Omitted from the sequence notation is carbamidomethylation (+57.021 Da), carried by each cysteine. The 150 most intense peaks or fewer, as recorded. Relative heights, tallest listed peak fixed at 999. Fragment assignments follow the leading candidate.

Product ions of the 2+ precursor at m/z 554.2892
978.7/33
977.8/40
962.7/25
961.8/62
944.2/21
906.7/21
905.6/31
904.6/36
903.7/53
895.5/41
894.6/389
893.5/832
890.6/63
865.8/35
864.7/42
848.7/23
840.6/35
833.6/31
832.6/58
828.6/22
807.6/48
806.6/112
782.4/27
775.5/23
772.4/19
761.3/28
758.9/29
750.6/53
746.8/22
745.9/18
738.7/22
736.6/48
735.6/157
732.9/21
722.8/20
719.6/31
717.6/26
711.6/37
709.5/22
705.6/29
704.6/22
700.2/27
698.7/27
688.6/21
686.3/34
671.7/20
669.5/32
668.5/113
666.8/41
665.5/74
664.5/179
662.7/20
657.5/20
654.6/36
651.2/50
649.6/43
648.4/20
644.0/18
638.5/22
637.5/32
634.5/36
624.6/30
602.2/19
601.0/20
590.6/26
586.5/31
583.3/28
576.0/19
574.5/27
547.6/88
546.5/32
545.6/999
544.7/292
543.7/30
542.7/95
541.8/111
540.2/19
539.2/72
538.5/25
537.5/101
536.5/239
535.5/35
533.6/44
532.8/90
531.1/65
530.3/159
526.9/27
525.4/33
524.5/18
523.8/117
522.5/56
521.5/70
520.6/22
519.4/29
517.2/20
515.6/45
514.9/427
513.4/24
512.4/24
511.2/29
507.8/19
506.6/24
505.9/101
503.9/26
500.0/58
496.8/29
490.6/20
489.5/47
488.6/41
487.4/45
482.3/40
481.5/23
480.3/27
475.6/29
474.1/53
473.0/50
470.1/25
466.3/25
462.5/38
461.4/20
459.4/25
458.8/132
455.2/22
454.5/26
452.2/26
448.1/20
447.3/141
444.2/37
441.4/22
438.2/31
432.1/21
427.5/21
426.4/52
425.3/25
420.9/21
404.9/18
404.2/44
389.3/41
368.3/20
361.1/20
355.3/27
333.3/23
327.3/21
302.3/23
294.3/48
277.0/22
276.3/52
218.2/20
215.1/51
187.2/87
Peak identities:
- 333.3: y3 +DAK
- 664.5: y6 +LM[+15.9949]A
- 735.6: y7 +A
- 806.6: y8 +A
- 893.5: y9 +S
- 447.3: y9++
- 302.3: b3 +TLS
- 704.6: b7
- 775.5: b8 +A
- 890.6: b9 +D
- 355.3: b4-H2O
- 426.4: b5-H2O
- 187.2: a2
- 545.6: parent-H2O++
- 665.5: y6 M+1
- 736.6: y7 M+1
- 807.6: y8 M+1
- 894.6: y9 M+1
Possible sequences:
#1 TLSAALM[+15.9949]ADAK 0.99
Modifications: oxidation on M7 | Monoisotopic mass: 1106.5642 Da | Precursor neutral mass: 1106.564 Da | Order taken from the database: T1-L2, L6-M7, A10-K11

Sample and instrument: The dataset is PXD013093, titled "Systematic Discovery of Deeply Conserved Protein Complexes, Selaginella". Taxonomy: Selaginella moellendorffii. Recorded for this sample: run type: fraction series; material: green tissue; extract: native protein extract, size exclusion chromatography; fraction: SEC fraction 30. Digested with trypsin. Mass spectrometer: Orbitrap Fusion Lumos. The fragment scans are low resolution (about ±0.5 m/z).